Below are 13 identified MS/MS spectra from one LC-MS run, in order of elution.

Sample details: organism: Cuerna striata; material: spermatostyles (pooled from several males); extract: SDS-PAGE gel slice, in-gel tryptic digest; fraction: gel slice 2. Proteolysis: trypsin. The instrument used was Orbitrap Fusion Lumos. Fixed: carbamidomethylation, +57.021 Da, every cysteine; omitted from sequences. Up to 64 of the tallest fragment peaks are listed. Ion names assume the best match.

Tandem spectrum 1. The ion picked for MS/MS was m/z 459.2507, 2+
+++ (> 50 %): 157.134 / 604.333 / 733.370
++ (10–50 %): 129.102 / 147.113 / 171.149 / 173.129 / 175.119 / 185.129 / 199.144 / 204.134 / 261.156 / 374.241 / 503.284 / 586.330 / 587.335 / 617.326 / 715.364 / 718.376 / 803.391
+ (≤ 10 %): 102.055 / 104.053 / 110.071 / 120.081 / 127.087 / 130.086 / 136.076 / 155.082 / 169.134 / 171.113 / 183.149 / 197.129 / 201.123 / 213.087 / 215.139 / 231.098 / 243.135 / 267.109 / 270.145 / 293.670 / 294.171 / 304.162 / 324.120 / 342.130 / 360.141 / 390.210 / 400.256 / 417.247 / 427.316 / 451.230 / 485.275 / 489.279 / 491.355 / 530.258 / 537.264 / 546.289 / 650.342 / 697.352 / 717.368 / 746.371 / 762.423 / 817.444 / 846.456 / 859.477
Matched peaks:
m/z 147.113: y1
m/z 204.134: y2
m/z 261.156: y3
m/z 374.241: y4
m/z 503.284: y5
m/z 604.333: y6
m/z 733.370: y7
m/z 846.456: y8
m/z 185.129: b2
m/z 129.102: y1-H2O
m/z 130.086: y1-NH3
m/z 485.275: y5-H2O
m/z 715.364: y7-H2O
m/z 157.134: a2
m/z 213.087: ET-H2O internal
m/z 215.139: LE-CO internal
m/z 231.098: ET internal
m/z 243.135: LE internal
m/z 342.130: ETE-H2O internal
m/z 360.141: ETE internal
m/z 102.055: immonium E
Top hit: ALETELGGK, 99%
Mods: none
Formula: C39H68N10O15
Intensity explained: 57%
Residues whose order the peaks leave open: none
Likely co-fragmented peptide: LGEAEIER (2+), giving b2 171.113, y1 175.119, y2 304.162, y3 417.247, y4 546.289, y5 617.326, y6 746.371, y7 803.391

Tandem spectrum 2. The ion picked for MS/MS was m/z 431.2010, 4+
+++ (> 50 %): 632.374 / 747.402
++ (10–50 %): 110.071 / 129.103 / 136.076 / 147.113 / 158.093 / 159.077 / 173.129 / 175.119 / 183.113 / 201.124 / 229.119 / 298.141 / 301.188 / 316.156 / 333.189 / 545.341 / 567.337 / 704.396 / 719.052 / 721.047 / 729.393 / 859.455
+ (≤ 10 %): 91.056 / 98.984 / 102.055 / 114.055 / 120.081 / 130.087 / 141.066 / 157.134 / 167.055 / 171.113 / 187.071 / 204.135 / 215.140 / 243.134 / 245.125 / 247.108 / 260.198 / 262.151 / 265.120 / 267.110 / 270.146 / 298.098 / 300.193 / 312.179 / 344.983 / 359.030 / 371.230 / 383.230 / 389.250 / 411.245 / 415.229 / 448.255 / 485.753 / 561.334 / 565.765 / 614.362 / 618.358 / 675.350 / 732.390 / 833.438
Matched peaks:
m/z 175.119: y1
m/z 312.179: y2
m/z 411.245: y3
m/z 567.337: y5
m/z 704.396: y6
m/z 833.438: y7
m/z 485.753: y8++
m/z 565.765: y9++
m/z 187.071: b2
m/z 158.093: y1-NH3
m/z 159.077: a2
m/z 102.055: immonium E
m/z 110.071: immonium H
m/z 136.076: immonium Y
Top hit: DALEYCHEHGVVHR, 99%
Mods: only the fixed ones
Formula: C73H108N24O23S
Intensity explained: 18%
Source protein: Protein kinase domain-containing protein (g.11557, A0A1B6ERU0)
Residues whose order the peaks leave open: D1-A2, L3-Y5, G10-V11

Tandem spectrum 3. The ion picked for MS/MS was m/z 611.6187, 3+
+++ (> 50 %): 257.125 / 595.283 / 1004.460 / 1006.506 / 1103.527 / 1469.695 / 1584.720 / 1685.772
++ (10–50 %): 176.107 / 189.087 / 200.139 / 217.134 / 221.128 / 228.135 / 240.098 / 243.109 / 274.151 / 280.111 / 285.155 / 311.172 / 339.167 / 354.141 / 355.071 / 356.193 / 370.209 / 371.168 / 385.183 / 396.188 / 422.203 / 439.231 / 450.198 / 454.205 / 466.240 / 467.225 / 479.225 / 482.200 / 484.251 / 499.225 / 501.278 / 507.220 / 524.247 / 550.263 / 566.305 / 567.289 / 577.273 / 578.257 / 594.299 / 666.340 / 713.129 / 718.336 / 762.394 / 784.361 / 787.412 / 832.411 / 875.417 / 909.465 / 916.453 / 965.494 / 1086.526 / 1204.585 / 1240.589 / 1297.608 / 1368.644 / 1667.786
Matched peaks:
m/z 875.417: y6
m/z 1004.460: y7
m/z 1103.527: y8
m/z 1240.589: y9
m/z 1297.608: y10
m/z 1368.644: y11
m/z 1469.695: y12
m/z 1584.720: y13
m/z 1685.772: y14
m/z 221.128: a2
Top hit: FTDTAGHVECWERPK, 99%
Mods: only the fixed ones
Formula: C80H117N23O25S
Intensity explained: 26%
Source protein: Isopropylmalate dehydrogenase-like domain-containing protein (g.25621, A0A1B6FY74)
Residues whose order the peaks leave open: C10-K15

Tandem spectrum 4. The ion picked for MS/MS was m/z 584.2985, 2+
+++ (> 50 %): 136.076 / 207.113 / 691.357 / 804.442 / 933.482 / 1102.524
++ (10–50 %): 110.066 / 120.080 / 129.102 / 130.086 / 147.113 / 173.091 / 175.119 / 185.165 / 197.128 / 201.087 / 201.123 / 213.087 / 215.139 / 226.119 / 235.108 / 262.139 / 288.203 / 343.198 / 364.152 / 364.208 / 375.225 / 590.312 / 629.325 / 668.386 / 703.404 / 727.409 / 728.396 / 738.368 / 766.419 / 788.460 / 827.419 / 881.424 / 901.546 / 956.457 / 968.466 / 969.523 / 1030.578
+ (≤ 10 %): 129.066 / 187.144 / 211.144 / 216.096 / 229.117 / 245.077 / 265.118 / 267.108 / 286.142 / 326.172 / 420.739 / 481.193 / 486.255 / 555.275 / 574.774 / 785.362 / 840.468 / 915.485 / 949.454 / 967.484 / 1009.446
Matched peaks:
m/z 147.113: y1
m/z 262.139: y2
m/z 375.225: y3
m/z 590.312: y5
m/z 691.357: y6
m/z 804.442: y7
m/z 933.482: y8
m/z 235.108: b2
m/z 364.152: b3
m/z 129.102: y1-H2O
m/z 130.086: y1-NH3
m/z 486.255: y4-NH3
m/z 915.485: y8-H2O
m/z 207.113: a2
m/z 187.144: LT-CO internal
m/z 197.128: LT-H2O internal
m/z 201.123: LD-CO internal
m/z 215.139: LT internal
m/z 216.096: SQ internal
m/z 229.117: LD internal
m/z 136.076: immonium Y
Top hit: AYELTSQLDK, 99%
Mods: none
Formula: C51H82N12O19
Intensity explained: 51%
Source protein: Probable 26S proteasome non-ATPase regulatory subunit 3 (g.23087, A0A1B6FCJ6)
Residues whose order the peaks leave open: A1-Y2, S6-Q7

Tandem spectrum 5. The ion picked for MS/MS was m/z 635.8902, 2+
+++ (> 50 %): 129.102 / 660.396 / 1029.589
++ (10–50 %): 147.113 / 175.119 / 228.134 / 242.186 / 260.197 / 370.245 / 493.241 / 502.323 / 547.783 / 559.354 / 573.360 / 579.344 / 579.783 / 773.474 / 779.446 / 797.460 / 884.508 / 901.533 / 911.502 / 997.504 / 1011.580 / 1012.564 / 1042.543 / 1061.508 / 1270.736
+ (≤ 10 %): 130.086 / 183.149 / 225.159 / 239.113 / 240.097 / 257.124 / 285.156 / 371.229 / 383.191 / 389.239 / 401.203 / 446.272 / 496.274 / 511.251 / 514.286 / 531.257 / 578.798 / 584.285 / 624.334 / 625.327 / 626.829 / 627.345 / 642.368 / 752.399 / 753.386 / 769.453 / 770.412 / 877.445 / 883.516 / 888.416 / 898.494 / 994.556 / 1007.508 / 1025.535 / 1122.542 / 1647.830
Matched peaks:
m/z 147.113: y1
m/z 260.197: y2
m/z 389.239: y3
m/z 502.323: y4
m/z 573.360: y5
m/z 660.396: y6
m/z 773.474: y7
m/z 901.533: y8
m/z 1029.589: y9
m/z 579.344: y10++
m/z 242.186: b2
m/z 370.245: b3
m/z 769.453: b7
m/z 1011.580: b9
m/z 129.102: y1-H2O
m/z 130.086: y1-NH3
m/z 371.229: y3-H2O
m/z 883.516: y8-H2O
m/z 884.508: y8-NH3
m/z 1012.564: y9-NH3
m/z 225.159: b2-NH3
m/z 994.556: b9-NH3
m/z 257.124: QQ internal
m/z 401.203: SALE internal
Top hit: LKQQISALELK, 99%
Mods: none
Formula: C57H103N15O17
Intensity explained: 59%
Source protein: Uncharacterized protein (g.37650, A0A1B6GP07)
Residues whose order the peaks leave open: none
Likely co-fragmented peptide: LNMNHTLASIR (2+), giving y1 175.119, b2 228.134, y4 446.272, y5 559.354, y7 797.460, y8 911.502, y9 1042.543

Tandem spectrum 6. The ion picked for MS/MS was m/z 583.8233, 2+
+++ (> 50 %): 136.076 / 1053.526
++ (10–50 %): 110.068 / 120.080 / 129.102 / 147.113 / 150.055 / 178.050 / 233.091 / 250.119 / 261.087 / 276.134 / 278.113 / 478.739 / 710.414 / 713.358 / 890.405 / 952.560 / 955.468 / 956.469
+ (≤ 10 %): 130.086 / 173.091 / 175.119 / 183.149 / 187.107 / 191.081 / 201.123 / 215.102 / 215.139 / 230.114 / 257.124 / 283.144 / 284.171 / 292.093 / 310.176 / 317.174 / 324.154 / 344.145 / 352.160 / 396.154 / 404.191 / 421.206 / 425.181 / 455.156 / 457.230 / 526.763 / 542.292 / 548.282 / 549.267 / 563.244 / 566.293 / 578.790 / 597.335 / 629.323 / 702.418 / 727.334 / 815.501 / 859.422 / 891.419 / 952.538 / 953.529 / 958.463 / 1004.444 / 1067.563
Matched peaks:
m/z 147.113: y1
m/z 284.171: y2
m/z 597.335: y5
m/z 710.414: y6
m/z 952.538: y8
m/z 1067.563: y9
m/z 215.102: b2
m/z 344.145: b3
m/z 457.230: b4
m/z 129.102: y1-H2O
m/z 130.086: y1-NH3
m/z 187.107: a2
Top hit: VDELIEAIHK, 90%
Mods: none
Formula: C52H87N13O17
Intensity explained: 16%
Residues whose order the peaks leave open: E6-I8

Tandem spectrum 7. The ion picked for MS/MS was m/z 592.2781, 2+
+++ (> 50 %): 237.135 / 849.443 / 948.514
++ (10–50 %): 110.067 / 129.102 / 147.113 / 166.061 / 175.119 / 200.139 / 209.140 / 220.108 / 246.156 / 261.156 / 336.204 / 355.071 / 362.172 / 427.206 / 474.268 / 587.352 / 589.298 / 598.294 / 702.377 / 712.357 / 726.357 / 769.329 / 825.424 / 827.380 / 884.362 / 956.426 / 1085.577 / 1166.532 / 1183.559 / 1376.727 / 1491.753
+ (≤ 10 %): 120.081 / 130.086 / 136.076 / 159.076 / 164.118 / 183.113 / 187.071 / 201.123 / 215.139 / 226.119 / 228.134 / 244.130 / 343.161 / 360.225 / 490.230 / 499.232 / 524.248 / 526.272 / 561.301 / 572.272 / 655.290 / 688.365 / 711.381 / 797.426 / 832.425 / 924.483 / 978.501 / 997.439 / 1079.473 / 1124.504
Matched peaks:
m/z 175.119: y1
m/z 427.206: y3
m/z 526.272: y4
m/z 712.357: y5
m/z 827.380: y6
m/z 956.426: y7
m/z 228.134: b2
m/z 200.139: a2
Top hit: NLEDWVHDR, 90%
Mods: none
Formula: C51H74N16O17
Intensity explained: 13%
Source protein: NADH dehydrogenase [ubiquinone] 1 beta subcomplex subunit 9 (g.20519, A0A1B6FYR4)
Residues whose order the peaks leave open: N1-L2, H7-D8
Likely co-fragmented peptide: VHVFDLNVNK (2+), giving y1 147.113, b2 237.135, y2 261.156, b3 336.204, y3 360.225, y4 474.268, y5 587.352, y6 702.377, b6 711.381, b7 825.424, y7 849.443, y8 948.514, y9 1085.577

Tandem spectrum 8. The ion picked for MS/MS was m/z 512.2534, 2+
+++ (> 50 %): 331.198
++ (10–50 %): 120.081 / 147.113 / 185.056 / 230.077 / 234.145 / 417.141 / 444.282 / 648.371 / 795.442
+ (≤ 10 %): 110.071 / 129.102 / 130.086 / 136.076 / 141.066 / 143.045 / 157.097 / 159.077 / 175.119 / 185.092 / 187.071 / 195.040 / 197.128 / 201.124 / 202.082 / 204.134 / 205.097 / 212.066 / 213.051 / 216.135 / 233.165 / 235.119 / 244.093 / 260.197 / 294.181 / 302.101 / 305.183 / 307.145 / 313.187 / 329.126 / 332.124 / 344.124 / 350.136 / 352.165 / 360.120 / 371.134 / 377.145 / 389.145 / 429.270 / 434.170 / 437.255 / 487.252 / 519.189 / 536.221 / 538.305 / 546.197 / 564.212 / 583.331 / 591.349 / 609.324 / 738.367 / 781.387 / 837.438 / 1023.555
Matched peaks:
m/z 147.113: y1
m/z 260.197: y2
m/z 609.324: y5
m/z 837.438: y7
m/z 187.071: b2
m/z 302.101: b3
m/z 129.102: y1-H2O
m/z 130.086: y1-NH3
m/z 159.077: a2
m/z 120.081: immonium F
Top hit: GEDIFSDLK, 90%
Mods: none
Formula: C45H70N10O17
Intensity explained: 16%
Residues whose order the peaks leave open: G1-E2, F5-D7
Likely co-fragmented peptide: DNFGFIPSK (2+), giving b2 230.077, y2 234.145, y3 331.198, b3 377.145, b4 434.170, y4 444.282, y5 591.349, y6 648.371, y7 795.442

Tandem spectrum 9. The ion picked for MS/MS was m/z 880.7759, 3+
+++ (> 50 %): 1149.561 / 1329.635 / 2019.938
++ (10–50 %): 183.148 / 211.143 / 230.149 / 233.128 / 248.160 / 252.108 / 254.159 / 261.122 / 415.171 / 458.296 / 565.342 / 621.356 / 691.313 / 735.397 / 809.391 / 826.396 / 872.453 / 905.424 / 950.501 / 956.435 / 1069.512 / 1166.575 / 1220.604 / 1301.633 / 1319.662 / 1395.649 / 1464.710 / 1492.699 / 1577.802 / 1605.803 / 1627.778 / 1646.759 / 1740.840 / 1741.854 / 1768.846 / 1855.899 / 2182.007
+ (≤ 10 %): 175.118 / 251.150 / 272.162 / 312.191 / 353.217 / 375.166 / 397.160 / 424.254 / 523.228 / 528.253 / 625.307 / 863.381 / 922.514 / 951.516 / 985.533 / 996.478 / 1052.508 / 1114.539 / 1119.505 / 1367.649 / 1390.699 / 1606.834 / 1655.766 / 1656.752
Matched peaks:
m/z 248.160: y2
m/z 458.296: y4
m/z 621.356: y5
m/z 735.397: y6
m/z 872.453: y7
m/z 985.533: y8
m/z 261.122: b2
m/z 950.501: b8
m/z 1329.635: b11
m/z 1492.699: b12
m/z 1655.766: b13
m/z 1768.846: b14
m/z 2019.938: b16
m/z 230.149: y2-H2O
m/z 233.128: a2
m/z 922.514: a8
m/z 1464.710: a12
m/z 1740.840: a14
m/z 312.191: PIT internal
m/z 375.166: NYP internal
m/z 415.171: HNY internal
m/z 528.253: YLHN internal
m/z 1741.854: a14 isotope
Top hit: YPLPRPPEYSEYYLHNYPITK, 99%
Mods: none
Formula: C127H178N28O34
Intensity explained: 47%
Source protein: Autophagy-related protein 16 domain-containing protein (g.23178, A0A1B6H368)
Residues whose order the peaks leave open: Y1-P2, L3-E8, Y9-E11, P18-I19, T20-K21

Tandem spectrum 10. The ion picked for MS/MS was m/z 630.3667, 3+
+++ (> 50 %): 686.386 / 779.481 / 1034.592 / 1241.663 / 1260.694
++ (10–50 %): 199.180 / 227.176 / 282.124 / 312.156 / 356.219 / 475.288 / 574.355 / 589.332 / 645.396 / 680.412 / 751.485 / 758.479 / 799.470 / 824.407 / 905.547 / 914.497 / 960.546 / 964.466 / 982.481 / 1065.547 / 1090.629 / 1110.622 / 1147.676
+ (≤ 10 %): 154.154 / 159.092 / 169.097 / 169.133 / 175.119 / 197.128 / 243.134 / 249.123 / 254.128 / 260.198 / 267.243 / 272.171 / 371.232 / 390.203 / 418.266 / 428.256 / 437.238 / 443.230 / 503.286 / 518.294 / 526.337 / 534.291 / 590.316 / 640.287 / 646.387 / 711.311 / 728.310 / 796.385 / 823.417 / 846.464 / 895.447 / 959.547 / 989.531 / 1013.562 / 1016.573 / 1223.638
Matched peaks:
m/z 175.119: y1
m/z 518.294: y4
m/z 589.332: y5
m/z 686.386: y6
m/z 799.470: y7
m/z 914.497: y8
m/z 1013.562: y9
m/z 1110.622: y10
m/z 526.337: b5
m/z 680.412: b7
m/z 779.481: b8
m/z 1090.629: b11
m/z 169.097: b2-NH3
m/z 751.485: a8
m/z 312.156: PVD internal
Top hit: KGINLPGVPVDLPAITER, 99%
Mods: none
Formula: C85H145N23O25
Intensity explained: 33%
Source protein: Pyruvate kinase (g.25095, A0A1B6G1K6)
Residues whose order the peaks leave open: K1-L5, P6-G7, I15-E17
Likely co-fragmented peptide: ILEFIAVSQLK (2+), giving b2 227.176, y2 260.198, b3 356.219, y4 475.288, b4 503.286, y5 574.355, y6 645.396, y7 758.479, y8 905.547, y9 1034.592, y10 1147.676

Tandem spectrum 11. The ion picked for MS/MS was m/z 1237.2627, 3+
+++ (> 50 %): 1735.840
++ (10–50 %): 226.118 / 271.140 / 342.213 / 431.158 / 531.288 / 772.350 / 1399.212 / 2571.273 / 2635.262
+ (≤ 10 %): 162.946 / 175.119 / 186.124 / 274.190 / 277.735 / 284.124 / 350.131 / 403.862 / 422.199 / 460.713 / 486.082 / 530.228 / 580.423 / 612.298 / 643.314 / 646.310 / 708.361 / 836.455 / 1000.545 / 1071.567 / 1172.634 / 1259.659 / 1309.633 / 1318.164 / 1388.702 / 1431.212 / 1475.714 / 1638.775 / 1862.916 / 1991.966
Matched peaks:
m/z 175.119: y1
m/z 274.190: y2
m/z 531.288: y4
m/z 646.310: y5
m/z 1000.545: y8
m/z 1071.567: y9
m/z 1172.634: y10
m/z 1259.659: y11
m/z 1388.702: y12
m/z 1475.714: y13
m/z 1638.775: y14
m/z 1735.840: y15
m/z 2635.262: y23
m/z 1318.164: y23++
m/z 271.140: b3
m/z 1309.633: y23-NH3++
m/z 226.118: PQ internal
m/z 284.124: PGE internal
m/z 431.158: PGEM[Oxidation] internal
m/z 530.228: PGEM[Oxidation]V internal
m/z 643.314: PGEM[Oxidation]VL internal
Top hit: VGNVSFDMPQPGEM[Oxidation]VLEKPYSESTAQLIDQEVR, 85%
Mods: oxidation on M14
Formula: C160H253N41O56S2
Intensity explained: 64%
Source protein: AAA+ ATPase domain-containing protein (g.14265, A0A1B6FTN4)
Residues whose order the peaks leave open: V1-N3, V4-Q10, P11-K18, Q26-I28, Q30-E31

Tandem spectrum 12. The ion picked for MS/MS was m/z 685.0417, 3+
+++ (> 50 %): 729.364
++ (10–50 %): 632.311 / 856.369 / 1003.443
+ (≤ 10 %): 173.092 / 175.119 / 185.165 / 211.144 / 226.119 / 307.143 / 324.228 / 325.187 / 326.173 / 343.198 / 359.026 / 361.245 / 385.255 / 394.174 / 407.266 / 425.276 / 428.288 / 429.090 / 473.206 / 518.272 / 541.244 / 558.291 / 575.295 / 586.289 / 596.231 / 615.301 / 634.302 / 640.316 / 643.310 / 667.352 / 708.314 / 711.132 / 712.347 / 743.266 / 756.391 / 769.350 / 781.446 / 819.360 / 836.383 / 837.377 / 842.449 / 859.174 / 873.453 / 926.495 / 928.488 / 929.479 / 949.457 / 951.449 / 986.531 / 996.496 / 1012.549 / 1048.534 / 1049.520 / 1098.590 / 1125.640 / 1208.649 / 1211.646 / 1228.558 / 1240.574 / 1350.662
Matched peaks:
m/z 175.119: y1
m/z 518.272: y5
m/z 575.295: y6
m/z 632.311: y7
m/z 729.364: y8
m/z 842.449: y9
m/z 1012.549: y11
m/z 1125.640: y12
m/z 173.092: b2
m/z 343.198: b4
m/z 781.446: b8
m/z 928.488: b9
m/z 1098.590: b11
m/z 325.187: b4-H2O
m/z 211.144: LP internal
m/z 324.228: LLP internal
m/z 326.173: PEV internal
m/z 473.206: PEVM[Oxidation] internal
m/z 586.289: PEVM[Oxidation]L internal
m/z 643.310: PEVM[Oxidation]LG internal
Top hit: TALGLPEVM[Oxidation]LGLLPGGGGTQR, 99%
Mods: oxidation on M9
Formula: C89H153N25O28S
Intensity explained: 54%
Residues whose order the peaks leave open: T1-A2, L3-G4, L5-V8, G17-Q20
Likely co-fragmented peptide: VIGSLQNLPQFSEVFSCK (3+), giving y2 307.143, y3 394.174, y4 541.244, y5 640.316, y6 769.350

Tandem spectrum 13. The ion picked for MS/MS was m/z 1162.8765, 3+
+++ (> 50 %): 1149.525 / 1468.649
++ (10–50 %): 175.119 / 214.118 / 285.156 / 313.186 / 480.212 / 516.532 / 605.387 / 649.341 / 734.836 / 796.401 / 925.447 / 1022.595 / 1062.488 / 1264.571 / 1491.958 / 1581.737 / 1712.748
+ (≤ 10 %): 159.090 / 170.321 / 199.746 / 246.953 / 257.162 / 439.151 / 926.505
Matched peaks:
m/z 175.119: y1
m/z 649.341: y5
m/z 796.401: y6
m/z 925.447: y7
m/z 1062.488: y8
m/z 1149.525: y9
m/z 1264.571: y10
m/z 1468.649: y12
m/z 734.836: y12++
m/z 1581.737: y13
m/z 1712.748: y14
m/z 214.118: b3
m/z 285.156: b4
m/z 257.162: a4
m/z 313.186: PSK internal
m/z 159.090: immonium W
Top hit: GVGAIDPSKDWSANFTQMLGFDSHEFTELMR, 90%
Mods: none
Formula: C154H228N40O49S2
Intensity explained: 81%
Source protein: Citrate synthase (g.23397, A0A1B6FW63)
Residues whose order the peaks leave open: G1-G3, I5-Q17, G20-F21, T27-M30